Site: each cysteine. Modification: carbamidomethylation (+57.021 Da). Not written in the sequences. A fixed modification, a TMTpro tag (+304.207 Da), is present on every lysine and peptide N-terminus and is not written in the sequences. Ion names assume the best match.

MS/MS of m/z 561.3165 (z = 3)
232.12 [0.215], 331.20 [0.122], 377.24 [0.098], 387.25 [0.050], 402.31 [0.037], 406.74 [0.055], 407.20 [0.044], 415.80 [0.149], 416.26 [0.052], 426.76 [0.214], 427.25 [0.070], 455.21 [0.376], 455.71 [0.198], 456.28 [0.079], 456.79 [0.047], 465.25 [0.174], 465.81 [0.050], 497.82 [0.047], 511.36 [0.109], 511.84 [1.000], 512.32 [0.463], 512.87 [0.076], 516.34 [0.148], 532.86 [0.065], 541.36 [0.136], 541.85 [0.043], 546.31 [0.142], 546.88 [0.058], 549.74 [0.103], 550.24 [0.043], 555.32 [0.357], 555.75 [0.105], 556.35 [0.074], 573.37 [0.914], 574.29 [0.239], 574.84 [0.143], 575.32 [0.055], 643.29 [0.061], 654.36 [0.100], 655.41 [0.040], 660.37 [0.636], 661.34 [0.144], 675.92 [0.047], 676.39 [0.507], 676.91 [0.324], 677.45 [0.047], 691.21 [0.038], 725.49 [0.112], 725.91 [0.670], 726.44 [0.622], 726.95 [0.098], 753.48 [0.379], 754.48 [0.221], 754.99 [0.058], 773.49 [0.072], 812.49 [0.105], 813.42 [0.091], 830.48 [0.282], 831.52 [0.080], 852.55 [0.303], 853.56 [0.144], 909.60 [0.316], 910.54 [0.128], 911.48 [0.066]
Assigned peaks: b6^2 511.84, y6 573.37, b11^2 725.91, y7 660.37, b10^2 676.39, b3 753.48, b5 909.60, b4 852.55, y9 830.48, y6 iso1 574.29, y2 232.12, y10^2 465.25, y9^2 415.80, y5 516.34, y7 iso1 661.34, b4 iso1 853.56, b8-H2O^2 574.84, b7-H2O^2 546.31, b5 iso1 910.54, a3 725.49, y9-H2O 812.49, b2 654.36, y9 iso1 831.52, y8 773.49, y9-H2O^2 406.74, y8^2 387.25, b2 iso1 655.41, y4 402.31
Top candidate: WYVVGLSGNAVGR (confidence 0.99)
Modifications: only the fixed ones | Calculated monoisotopic mass: 1680.9272 Da | Error: +0.3 ppm | Intensity explained: 61% | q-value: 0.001 | Residues the ladder does not order: W1-Y2, G12-R13

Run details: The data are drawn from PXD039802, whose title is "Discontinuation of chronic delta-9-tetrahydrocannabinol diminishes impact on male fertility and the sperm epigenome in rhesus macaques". Organism(s): Macaca mulatta. Proteolytic enzyme: trypsin. Instrument of acquisition: Orbitrap Fusion. Fragment masses are of low resolution, good to about 0.5 m/z.